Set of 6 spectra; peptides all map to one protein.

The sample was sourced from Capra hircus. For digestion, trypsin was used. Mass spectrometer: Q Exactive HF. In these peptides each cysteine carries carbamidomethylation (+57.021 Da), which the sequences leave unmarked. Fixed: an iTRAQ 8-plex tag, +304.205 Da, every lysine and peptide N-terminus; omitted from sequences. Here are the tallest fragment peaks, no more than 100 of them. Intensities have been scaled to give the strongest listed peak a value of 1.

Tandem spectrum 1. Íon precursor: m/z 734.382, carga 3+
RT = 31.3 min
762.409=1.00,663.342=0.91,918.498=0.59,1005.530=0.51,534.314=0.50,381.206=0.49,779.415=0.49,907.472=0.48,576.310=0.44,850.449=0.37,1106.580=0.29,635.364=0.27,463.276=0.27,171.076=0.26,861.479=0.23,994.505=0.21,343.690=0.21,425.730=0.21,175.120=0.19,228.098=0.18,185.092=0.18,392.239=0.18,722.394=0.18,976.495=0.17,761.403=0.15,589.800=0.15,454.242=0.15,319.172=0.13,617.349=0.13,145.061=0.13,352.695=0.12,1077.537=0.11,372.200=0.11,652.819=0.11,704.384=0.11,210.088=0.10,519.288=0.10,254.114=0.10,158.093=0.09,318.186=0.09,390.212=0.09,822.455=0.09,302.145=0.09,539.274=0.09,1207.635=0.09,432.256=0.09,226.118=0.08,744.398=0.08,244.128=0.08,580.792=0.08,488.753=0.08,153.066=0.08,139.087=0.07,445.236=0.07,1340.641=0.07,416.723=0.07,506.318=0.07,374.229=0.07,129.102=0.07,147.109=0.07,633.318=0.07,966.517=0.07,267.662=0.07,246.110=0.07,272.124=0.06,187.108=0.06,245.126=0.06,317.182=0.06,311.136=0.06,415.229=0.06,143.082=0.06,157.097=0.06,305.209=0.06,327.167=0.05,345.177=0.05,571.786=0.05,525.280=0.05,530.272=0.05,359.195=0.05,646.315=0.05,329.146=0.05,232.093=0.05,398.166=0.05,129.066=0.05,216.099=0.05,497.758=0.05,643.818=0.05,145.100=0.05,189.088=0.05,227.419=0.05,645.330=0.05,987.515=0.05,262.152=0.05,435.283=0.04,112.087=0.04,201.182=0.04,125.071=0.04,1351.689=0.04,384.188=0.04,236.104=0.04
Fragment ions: 175.120 y1 +R; 262.152 y2 +S; 319.172 y3 +G; 432.256 y4 +L; 519.288 y5 +S; 576.310 y6 +G; 663.342 y7 +S; 762.409 y8 +V; 861.479 y9 +V; 918.498 y10 +G; 1005.530 y11 +S; 1106.580 y12 +T; 1207.635 y13 +T; 1351.689 y15 +GS; 392.239 b1 +S; 463.276 b2 +A; 534.314 b3 +A; 635.364 b4 +T; 722.394 b5 +S; 779.415 b6 +G; 850.449 b7 +A; 907.472 b8 +G; 994.505 b9 +S; 1340.641 b13; 158.093 y1-NH3; 245.126 y2-NH3; 302.145 y3-NH3; 415.229 y4-NH3; 645.330 y7-H2O; 646.315 y7-NH3; 744.398 y8-H2O; 987.515 y11-H2O; 617.349 b4-H2O; 704.384 b5-H2O; 761.403 b6-H2O; 976.495 b9-H2O; 1077.537 b10-H2O; 435.283 a2; 506.318 a3; 822.455 a7; 966.517 a9; 129.066 int. GA; 129.102 int. GV-CO; 143.082 int. AA; 145.061 int. SG; 157.097 int. GV; 171.076 int. TS-H2O; 187.108 int. VS; 189.088 int. TS; 216.099 int. SGA; 226.118 int. AAT-H2O; 228.098 int. TSG-H2O; 232.093 int. SGS; 244.128 int. AAT; 246.110 int. TSG; 345.177 int. TSGV; 112.087 Imm-R-NH3
Top candidate: SAATSGAGSTTSGVVSGSLGSR - 0.99

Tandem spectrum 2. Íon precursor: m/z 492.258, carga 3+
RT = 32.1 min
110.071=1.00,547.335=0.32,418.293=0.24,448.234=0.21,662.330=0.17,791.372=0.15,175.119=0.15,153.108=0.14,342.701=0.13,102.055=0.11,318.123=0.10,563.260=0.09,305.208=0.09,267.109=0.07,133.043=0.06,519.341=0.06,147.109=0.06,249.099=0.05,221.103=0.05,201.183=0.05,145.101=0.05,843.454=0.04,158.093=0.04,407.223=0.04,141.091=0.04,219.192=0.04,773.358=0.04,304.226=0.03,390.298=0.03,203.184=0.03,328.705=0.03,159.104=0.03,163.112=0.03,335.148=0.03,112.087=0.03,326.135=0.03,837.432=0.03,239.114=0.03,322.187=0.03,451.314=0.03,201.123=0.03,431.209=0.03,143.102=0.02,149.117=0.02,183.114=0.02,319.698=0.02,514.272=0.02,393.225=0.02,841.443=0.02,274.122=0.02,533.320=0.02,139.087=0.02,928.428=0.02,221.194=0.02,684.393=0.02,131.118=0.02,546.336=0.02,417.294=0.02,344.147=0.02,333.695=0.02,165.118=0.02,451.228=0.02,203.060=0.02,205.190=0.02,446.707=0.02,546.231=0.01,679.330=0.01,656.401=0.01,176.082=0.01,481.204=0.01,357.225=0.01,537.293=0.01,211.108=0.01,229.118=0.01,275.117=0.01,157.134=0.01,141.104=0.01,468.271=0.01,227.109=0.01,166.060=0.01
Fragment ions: 175.119 y1 +R; 335.148 y2 +C; 448.234 y3 +L; 563.260 y4 +D; 662.330 y5 +V; 791.372 y6 +E; 928.428 y7 +H; 418.293 b1 +L; 547.335 b2 +E; 684.393 b3 +H; 342.701 b3²⁺; 407.223 b4²⁺ +E; 514.272 b6²⁺ +VD; 158.093 y1-NH3; 318.123 y2-NH3; 431.209 y3-NH3; 546.231 y4-NH3; 773.358 y6-H2O; 333.695 b3-H2O²⁺; 390.298 a1; 519.341 a2; 656.401 a3; 201.123 int. EV-CO; 211.108 int. EV-H2O; 229.118 int. EV; 239.114 int. EH-CO; 249.099 int. EH-H2O; 267.109 int. EH; 274.122 int. LC; 326.135 int. EVD-H2O; 344.147 int. EVD; 481.204 int. HEVD; 102.055 Imm-E; 110.071 Imm-H; 112.087 Imm-R-NH3; 133.043 Imm-C(cam)
Top candidate: LEHEVDLCR - 0.99

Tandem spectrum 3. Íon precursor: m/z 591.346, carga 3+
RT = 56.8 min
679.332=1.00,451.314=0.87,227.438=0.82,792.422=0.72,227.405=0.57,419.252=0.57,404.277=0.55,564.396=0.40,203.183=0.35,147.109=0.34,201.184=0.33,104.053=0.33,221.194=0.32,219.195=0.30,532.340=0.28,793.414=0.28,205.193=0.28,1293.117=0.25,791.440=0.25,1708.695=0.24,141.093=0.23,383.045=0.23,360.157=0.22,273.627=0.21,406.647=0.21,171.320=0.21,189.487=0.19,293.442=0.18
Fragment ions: 451.314 y1 +K; 564.396 y2 +I; 404.277 b1 +V; 679.332 b3 +CD; 792.422 b4 +L; 104.053 Imm-M
Top candidate: VCDLIMTAIK - 0.99

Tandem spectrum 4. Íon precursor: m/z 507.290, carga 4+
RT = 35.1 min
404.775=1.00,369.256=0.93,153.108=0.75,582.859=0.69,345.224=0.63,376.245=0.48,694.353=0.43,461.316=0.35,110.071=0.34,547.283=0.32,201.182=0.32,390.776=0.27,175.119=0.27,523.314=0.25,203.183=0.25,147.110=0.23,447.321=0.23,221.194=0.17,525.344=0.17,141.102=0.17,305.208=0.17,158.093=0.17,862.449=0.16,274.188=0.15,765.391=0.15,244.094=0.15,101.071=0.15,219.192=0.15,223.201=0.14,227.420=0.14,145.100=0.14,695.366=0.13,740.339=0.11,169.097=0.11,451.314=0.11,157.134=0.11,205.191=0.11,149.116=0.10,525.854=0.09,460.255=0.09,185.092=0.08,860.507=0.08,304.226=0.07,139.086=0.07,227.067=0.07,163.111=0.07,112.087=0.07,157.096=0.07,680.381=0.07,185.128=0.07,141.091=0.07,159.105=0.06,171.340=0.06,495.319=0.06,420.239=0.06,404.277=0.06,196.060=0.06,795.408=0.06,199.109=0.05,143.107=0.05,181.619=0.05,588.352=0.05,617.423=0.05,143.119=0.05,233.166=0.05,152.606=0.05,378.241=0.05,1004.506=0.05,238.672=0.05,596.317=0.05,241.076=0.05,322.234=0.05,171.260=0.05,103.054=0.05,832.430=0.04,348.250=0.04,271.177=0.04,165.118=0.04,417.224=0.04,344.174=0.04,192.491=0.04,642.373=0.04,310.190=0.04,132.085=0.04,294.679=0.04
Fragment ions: 175.119 y1 +R; 345.224 y3 +GI; 460.255 y4 +D; 547.283 y5 +S; 694.353 y6 +F; 765.391 y7 +A; 862.449 y8 +P; 369.256 b1²⁺ +K; 404.775 b2²⁺ +A; 461.316 b3²⁺ +I; 525.344 b4²⁺ +Q; 582.859 b5²⁺ +D; 158.093 y1-NH3; 271.177 y2-NH3; 141.102 int. PA-CO; 157.134 int. AI-CO; 169.097 int. PA; 185.128 int. AI; 244.094 int. QD; 101.071 Imm-Q; 112.087 Imm-R-NH3
Top candidate: KAIQDPAFSDGIR - 0.99

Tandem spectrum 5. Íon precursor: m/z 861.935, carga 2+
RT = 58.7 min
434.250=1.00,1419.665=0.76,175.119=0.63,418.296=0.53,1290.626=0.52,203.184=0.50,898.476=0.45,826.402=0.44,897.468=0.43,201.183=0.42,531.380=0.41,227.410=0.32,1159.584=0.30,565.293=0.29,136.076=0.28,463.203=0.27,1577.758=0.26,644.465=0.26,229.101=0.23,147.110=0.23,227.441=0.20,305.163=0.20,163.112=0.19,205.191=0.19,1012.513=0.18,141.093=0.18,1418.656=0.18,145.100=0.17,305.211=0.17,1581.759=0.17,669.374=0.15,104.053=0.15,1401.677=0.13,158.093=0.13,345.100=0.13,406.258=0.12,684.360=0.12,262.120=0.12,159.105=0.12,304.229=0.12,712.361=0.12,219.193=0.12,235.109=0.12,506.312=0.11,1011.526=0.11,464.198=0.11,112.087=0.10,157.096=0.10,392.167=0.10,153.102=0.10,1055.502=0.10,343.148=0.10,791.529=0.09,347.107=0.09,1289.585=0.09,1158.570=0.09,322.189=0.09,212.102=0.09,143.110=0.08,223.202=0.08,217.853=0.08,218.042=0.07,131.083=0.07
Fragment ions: 175.119 y1 +R; 322.189 y2 +F; 506.312 y4 +AL; 669.374 y5 +Y; 897.468 y7 +PM; 1011.526 y8 +N; 1158.570 y9 +F; 434.250 b1 +E; 565.293 b2 +M; 712.361 b3 +F; 826.402 b4 +N; 1401.677 b9; 158.093 y1-NH3; 305.163 y2-NH3; 406.258 a1; 684.360 a3; 463.203 int. PMYA; 104.053 Imm-M; 112.087 Imm-R-NH3; 136.076 Imm-Y; 305.211 whole tag; 898.476 y7 iso1
Top candidate: EMFNPMYALFR - 0.99

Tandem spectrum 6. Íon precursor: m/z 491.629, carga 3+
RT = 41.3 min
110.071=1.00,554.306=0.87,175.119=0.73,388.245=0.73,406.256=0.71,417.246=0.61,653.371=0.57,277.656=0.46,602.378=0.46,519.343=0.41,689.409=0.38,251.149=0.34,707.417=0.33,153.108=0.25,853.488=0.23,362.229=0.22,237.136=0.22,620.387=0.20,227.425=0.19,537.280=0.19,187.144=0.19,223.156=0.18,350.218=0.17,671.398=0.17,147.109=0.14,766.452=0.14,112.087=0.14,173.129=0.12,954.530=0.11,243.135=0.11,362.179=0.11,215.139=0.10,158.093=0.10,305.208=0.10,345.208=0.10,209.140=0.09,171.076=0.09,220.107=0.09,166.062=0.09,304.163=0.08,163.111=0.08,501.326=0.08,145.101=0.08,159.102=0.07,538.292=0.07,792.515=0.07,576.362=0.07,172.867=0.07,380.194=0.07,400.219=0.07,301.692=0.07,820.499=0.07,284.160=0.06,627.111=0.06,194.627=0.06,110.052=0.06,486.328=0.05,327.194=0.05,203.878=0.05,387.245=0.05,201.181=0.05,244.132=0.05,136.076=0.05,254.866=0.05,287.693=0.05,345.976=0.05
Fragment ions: 175.119 y1 +R; 304.163 y2 +E; 417.246 y3 +L; 554.306 y4 +H; 277.656 y4²⁺; 653.371 y5 +V; 327.194 y5²⁺; 766.452 y6 +I; 853.488 y7 +S; 954.530 y8 +T; 406.256 b1 +T; 519.343 b2 +L; 620.387 b3 +T; 707.417 b4 +S; 820.499 b5 +I; 158.093 y1-NH3; 400.219 y3-NH3; 537.280 y4-NH3; 501.326 b2-H2O; 602.378 b3-H2O; 689.409 b4-H2O; 576.362 b8-H2O²⁺; 792.515 a5; 187.144 int. LT-CO; 209.140 int. VH-CO; 215.139 int. LT; 223.156 int. HL-CO; 237.136 int. VH; 243.135 int. LE; 251.149 int. HL; 350.218 int. IVH; 362.179 int. HLE-H2O; 380.194 int. HLE; 110.071 Imm-H; 112.087 Imm-R-NH3
Top candidate: TLTSIVHLER - 0.99

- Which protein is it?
  HECT-type E3 ubiquitin transferase (HUWE1, A0A452FFI7).